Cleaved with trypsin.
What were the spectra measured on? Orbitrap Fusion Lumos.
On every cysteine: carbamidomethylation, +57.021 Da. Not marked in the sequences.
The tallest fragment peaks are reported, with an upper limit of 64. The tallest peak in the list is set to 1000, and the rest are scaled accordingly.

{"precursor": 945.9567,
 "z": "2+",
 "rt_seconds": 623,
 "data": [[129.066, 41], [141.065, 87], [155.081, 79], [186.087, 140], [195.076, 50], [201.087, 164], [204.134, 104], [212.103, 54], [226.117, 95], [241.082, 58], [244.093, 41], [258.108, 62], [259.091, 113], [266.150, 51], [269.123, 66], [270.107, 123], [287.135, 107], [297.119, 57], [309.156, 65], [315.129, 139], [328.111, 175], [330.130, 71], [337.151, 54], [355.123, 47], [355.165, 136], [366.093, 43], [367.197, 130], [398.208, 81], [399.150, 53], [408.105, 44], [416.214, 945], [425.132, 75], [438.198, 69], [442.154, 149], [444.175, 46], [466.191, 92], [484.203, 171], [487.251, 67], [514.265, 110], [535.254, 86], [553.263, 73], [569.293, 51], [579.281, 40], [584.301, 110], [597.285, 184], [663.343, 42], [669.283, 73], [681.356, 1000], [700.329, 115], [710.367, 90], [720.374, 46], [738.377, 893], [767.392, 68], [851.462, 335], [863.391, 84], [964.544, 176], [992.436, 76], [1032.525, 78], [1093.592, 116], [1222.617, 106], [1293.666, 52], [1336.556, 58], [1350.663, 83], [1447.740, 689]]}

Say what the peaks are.
416.214 y4
487.251 y5 +A
584.301 y6 +P
681.356 y7 +P
738.377 y8 +G
851.462 y9 +L
964.544 y10 +L
1093.592 y11 +E
1293.666 y13 +AE
1447.740 y15 +PG
186.087 b3 +GGA
315.129 b4 +E
444.175 b5 +E
669.283 b8 +PGA
663.343 y7-H2O
297.119 b4-H2O
287.135 a4
129.066 int. GA
155.081 int. PG
201.087 int. AE
226.117 int. PGA
241.082 int. EE-H2O
258.108 int. GAE
259.091 int. EE
266.150 int. PPA
270.107 int. PGD
330.130 int. AEE
438.198 int. PAPGD
484.203 int. PGAEE
535.254 int. PPAPGD
597.285 int. PGAEEL

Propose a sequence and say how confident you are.
GGAEEPGAEELLGPPAPGDK
Probability: 99%

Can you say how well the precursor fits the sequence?
Compared with the calculated m/z (945.9576), the error amounts to -1.0 ppm.